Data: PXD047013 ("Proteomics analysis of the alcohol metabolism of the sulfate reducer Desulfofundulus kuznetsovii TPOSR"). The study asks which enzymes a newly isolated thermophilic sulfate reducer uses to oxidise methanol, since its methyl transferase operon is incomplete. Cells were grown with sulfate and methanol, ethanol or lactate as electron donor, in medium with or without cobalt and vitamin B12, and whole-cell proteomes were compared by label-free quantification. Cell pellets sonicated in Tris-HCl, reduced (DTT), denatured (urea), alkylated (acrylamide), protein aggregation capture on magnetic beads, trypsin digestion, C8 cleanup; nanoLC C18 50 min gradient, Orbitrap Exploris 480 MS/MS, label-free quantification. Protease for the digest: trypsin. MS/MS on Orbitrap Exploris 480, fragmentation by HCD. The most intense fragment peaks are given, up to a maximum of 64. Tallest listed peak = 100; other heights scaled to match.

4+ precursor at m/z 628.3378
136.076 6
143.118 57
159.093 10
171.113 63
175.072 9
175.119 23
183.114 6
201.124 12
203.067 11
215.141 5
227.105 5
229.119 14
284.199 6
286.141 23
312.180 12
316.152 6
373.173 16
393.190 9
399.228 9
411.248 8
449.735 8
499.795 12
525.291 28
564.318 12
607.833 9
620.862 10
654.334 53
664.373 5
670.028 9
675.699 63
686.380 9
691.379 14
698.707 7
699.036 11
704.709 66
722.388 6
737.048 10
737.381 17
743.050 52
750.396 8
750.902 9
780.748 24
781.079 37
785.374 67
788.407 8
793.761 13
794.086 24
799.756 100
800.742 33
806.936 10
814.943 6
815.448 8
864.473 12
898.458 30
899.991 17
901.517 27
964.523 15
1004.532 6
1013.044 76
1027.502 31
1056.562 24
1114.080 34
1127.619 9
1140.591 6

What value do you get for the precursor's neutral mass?
First m/z − 1.00728, then × 4: 2509.322 Da.

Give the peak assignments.
143.118,a2
171.113,b2
175.072,internal DS-CO
175.119,y1
201.124,internal LD-CO
203.067,internal DS
227.105,internal PE
229.119,internal LD
284.199,b3
286.141,internal GLD
312.180,y2
316.152,internal LDS
373.173,internal GLDS
393.190,y6++
399.228,b4
411.248,y3
449.735,y7++
525.291,y4
654.334,y5
675.699,y17+++
704.709,y18+++
743.050,y19+++
780.748,y20+++
781.079,y20+++ iso1
785.374,y6
799.756,y21+++
806.936,b15++
814.943,y13++
815.448,y13++ iso1
864.473,y14++
898.458,y7
899.991,y15++
964.523,y16++
1004.532,y17-NH3++
1013.044,y17++
1027.502,y8
1056.562,y18++
1114.080,y19++
1140.591,y9

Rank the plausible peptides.
IGLDSPEAVRKGFIEIMENVHR
Probability correct: 99%
Lower-ranked matches: nothing close

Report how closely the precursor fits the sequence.
The deviation from the calculated m/z of 628.3351 is +4.4 ppm.

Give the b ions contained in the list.
b2, b3, b4 and b15.

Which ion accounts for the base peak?
The identity of the m/z 799.756 peak is y21+++: the last 21 residues (GLDSPEAVRKGFIEIMENVHR), charge 3+.

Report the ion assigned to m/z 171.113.
The ion b2 accounts for m/z 171.113: the first 2 residues (IG), charge 1+.